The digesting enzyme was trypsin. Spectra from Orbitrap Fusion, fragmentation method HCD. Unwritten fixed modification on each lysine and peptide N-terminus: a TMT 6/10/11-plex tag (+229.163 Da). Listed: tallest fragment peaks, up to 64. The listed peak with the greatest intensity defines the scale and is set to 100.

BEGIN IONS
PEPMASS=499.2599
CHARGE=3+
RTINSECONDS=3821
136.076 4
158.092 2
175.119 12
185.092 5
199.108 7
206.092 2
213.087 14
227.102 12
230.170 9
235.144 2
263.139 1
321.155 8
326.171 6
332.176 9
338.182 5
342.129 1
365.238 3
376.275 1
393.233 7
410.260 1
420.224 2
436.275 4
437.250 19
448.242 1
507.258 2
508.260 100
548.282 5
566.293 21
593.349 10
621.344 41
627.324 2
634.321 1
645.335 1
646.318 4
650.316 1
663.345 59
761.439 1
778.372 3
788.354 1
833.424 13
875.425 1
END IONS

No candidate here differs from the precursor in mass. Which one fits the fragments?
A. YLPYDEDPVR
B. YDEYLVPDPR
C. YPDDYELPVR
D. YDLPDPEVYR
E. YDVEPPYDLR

The answer is D. Count of matched b and y ions: 2 for A, 3 for B, 2 for C, 12 for D and 7 for E.

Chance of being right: 0.99
Annotated peaks: 508.260: b2; 663.345: y5; 621.344: b3; 566.293: y4; 437.250: y3; 213.087: internal PD; 833.424: b5; 227.102: internal PE; 175.119: y1; 593.349: a3; 230.170: intact tag; 332.176: y5 2+; 321.155: y2-NH3; 199.108: internal PE-CO; 393.233: b1; 326.171: internal DLP; 338.182: y2; 548.282: y4-H2O; 185.092: internal PD-CO; 646.318: y5-NH3; 136.076: imm Y; 778.372: y6; 365.238: a1; 158.092: y1-NH3; 420.224: y3-NH3; 235.144: internal VY-CO; 263.139: internal VY; 875.425: y7; 342.129: internal DPE; 645.335: y5-H2O